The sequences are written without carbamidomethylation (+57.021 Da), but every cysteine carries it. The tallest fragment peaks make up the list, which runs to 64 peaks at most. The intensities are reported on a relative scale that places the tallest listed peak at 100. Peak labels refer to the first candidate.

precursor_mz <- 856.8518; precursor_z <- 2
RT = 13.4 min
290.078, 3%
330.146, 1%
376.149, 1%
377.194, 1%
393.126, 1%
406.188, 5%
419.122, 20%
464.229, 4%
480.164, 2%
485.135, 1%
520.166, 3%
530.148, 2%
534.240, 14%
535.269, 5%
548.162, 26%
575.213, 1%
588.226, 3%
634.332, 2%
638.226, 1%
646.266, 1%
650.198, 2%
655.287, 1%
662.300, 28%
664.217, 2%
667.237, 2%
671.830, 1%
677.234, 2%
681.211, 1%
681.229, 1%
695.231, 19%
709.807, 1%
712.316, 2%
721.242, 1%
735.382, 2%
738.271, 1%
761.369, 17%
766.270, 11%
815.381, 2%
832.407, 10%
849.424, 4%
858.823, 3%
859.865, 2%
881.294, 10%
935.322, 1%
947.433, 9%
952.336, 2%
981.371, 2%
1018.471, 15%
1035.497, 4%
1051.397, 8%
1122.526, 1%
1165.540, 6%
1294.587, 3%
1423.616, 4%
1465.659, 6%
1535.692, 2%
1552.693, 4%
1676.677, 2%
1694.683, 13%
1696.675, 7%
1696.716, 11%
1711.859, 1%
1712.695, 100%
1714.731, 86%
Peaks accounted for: y3 +CAR (406.188), y4 +Q (534.240), y5 +Q (662.300), y6 +V (761.369), y7 +A (832.407), y8 +D (947.433), y9 +A (1018.471), y10 +F (1165.540), y11 +E (1294.587), y12 +E (1423.616), y12^2 (712.316), b2 +CE (290.078), b3 +E (419.122), b4 +E (548.162), b5 +F (695.231), b6 +A (766.270), b7 +D (881.294), b8 +A (952.336), b9 +V (1051.397), y7-NH3 (815.381), b4-H2O (530.148), a4 (520.166), a5 (667.237), a6 (738.271), precursor (1712.695)
Likeliest peptide: CEEEFADAVQQCAR
Reliability: 99%
Mods: only the fixed ones | Calculated monoisotopic mass: 1711.6930 Da | Mass error: -2.3 ppm | Cleavages seen: 10 of 13 | Species: Akkermansia muciniphila | Measured neutral mass: 1711.689 Da

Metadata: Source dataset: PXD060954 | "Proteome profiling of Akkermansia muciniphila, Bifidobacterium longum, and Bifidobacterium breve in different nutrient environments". The sample comes from Akkermansia muciniphila ATCC BAA-835. Conditions of this sample: strain: ATCC BAA-835; treatment: monoculture; medium: BHI base medium; material: cell pellet; time: 24 h. Protease for the digest: trypsin. Acquisition instrument: timsTOF Pro.